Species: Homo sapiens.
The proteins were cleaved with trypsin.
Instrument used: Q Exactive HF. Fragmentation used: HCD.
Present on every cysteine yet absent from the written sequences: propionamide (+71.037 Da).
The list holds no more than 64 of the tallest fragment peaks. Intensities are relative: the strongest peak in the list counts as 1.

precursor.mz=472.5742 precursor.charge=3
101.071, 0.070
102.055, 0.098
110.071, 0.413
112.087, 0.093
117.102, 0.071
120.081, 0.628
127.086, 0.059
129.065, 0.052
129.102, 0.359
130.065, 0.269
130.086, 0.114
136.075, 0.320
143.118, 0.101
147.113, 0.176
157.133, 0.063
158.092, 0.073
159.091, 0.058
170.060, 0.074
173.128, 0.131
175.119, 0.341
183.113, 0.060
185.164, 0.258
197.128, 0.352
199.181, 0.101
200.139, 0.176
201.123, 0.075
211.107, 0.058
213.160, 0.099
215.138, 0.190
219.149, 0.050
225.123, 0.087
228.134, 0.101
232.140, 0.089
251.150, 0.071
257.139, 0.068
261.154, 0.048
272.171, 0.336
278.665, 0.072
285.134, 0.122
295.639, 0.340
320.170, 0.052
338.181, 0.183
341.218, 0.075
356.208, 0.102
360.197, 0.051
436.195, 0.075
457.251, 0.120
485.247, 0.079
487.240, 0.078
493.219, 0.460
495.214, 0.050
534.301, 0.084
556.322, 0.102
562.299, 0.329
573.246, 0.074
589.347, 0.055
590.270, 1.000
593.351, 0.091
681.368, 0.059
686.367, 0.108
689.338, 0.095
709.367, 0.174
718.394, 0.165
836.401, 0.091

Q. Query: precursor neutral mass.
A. 1414.701 Da, which is the difference m/z − 1.00728 multiplied by 3.

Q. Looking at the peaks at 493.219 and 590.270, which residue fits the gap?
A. Spacing 97.051 -> proline (P), residue mass 97.053.

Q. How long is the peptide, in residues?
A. It has 12 residues.

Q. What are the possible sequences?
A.
1. ELSIHFVPGSCR	confident, 99%

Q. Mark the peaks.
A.
a1: 102.055
Imm-H: 110.071
Imm-R-17: 112.087
Imm-F: 120.081
y1-17: 158.092
internal LS-28: 173.128
y1: 175.119
internal LS-18: 183.113
internal VP: 197.128
internal LS: 201.123
a2: 215.138
b2-18: 225.123
internal IH: 251.150
internal HF-28: 257.139
internal HF: 285.134
y5^2: 295.639
internal SIH-18: 320.170
internal SIH: 338.181
y3: 436.195
internal SIHF: 485.247
y8^2: 487.240
y4: 493.219
b5-18: 562.299
y5-17: 573.246
y5: 590.270
y6: 689.338
b6-18: 709.367
y7: 836.401

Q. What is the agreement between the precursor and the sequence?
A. -1.4 ppm, based on a calculated m/z of 472.5748.

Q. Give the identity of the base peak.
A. m/z 590.270: y5, the last 5 residues (PGSCR), charge 1+.